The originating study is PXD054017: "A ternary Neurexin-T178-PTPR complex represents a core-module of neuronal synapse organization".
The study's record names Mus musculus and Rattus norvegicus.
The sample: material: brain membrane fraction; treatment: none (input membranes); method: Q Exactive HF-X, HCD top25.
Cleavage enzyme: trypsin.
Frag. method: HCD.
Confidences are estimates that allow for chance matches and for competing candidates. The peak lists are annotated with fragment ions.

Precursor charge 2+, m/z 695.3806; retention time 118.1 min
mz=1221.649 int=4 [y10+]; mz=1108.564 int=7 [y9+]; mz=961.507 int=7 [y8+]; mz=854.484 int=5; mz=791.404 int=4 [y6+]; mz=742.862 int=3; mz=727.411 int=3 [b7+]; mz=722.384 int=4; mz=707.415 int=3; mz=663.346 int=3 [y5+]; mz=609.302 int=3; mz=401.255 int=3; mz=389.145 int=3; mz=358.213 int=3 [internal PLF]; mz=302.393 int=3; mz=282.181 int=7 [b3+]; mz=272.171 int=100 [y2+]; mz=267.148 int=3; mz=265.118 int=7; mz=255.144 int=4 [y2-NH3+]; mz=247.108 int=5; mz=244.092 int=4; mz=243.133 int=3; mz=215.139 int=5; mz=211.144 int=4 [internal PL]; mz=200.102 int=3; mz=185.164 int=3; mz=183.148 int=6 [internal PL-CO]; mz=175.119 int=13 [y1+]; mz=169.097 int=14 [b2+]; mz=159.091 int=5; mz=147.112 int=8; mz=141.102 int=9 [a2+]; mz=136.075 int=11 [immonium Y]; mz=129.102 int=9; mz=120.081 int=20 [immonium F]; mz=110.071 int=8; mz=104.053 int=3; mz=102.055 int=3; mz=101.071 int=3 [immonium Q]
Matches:
* APLFGLQIYDPR (0.99)
Calculated monoisotopic mass: 1388.7452 Da
Error: +1.0 ppm
Measured neutral mass: 1388.747 Da
Residues the ladder does not order: A1-P2, G5-L6, I8-D10